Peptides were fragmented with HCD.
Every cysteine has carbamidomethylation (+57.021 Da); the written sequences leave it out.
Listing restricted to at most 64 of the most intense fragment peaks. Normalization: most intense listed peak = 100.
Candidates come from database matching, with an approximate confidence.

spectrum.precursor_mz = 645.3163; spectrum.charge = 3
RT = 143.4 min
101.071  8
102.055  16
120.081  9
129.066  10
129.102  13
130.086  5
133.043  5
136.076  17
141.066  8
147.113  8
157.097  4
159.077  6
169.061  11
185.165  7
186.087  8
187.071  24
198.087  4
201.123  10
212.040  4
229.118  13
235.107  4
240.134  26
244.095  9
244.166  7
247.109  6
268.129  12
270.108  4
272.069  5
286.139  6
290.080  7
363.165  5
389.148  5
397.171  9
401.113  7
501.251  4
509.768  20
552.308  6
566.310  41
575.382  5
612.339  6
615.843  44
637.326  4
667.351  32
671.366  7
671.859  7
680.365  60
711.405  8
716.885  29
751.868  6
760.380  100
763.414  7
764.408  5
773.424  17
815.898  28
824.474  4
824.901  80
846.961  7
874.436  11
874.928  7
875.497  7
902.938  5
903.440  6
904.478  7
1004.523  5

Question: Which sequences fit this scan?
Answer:
  EGVECEVINMRTIRPM - 0.99

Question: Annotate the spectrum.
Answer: 102.055 is a(1)+; 129.102 is int. GV-CO; 133.043 is C(cam) immonium; 157.097 is int. GV; 159.077 is a(2)+; 169.061 is b(2)-H2O+; 187.071 is b(2)+; 201.123 is int. VE-CO; 229.118 is int. VE; 247.109 is y(2)+; 268.129 is b(3)-H2O+; 272.069 is int. EC-H2O; 286.139 is b(3)+; 290.080 is int. EC; 389.148 is int. VEC; 397.171 is b(4)-H2O+; 501.251 is y(8)-NH3++; 509.768 is y(8)++; 566.310 is y(9)++; 615.843 is y(10)++; 680.365 is y(11)++; 751.868 is y(12)-NH3++; 760.380 is y(12)++; 815.898 is y(13)-H2O++; 824.901 is y(13)++; 874.436 is y(14)++; 902.938 is y(15)++; 903.440 is y(15)++ isotope; 904.478 is y(7)+